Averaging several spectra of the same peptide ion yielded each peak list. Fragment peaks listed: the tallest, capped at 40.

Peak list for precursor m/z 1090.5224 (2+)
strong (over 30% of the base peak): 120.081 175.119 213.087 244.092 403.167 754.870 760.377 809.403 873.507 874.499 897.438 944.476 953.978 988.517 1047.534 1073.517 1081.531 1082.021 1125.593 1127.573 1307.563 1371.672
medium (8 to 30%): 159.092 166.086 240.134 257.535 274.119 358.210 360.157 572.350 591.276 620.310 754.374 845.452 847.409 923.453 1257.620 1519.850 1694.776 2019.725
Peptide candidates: {"WSLVGEHN(deam)MHN(deam)GLMAIAAAR": "99%"}
Molecular formula: C94H146N28O28S2 | Monoisotopic mass: 2179.0303 Da | Share of listed intensity explained: 59% | Bonds covered: 10 of 19 | From protein: UDP-N-acetylmuramate--L-alanyl-gamma-D-glutamyl-meso-2,6-diaminoheptandioate ligase (mpl, P37773) | Residues: 273-292 | Protein's organism: Escherichia coli | Order not shown by the fragments: W1-S2, G5-E6, N8-M9, G12-M14, A15-A19
Interpreted peaks: 873.507: y9 | 1082.021: prec-NH3++ | 874.499: y9 M+1 | 988.517: y10 | 1081.531: prec-H2O++ | 754.870: y14++ | 897.438: y17++ | 1371.672: y13 | 953.978: y18++ | 1125.593: y11 | 175.119: y1 | 1307.563: b11 | 809.403: b7 | 274.119: b2 | 620.310: y12-NH3++ | 923.453: b17-H2O++ | 1694.776: y16 | 159.092: Imm-W | 572.350: y6

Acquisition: The biological material was derived from Escherichia coli. The fragmentation method was HCD.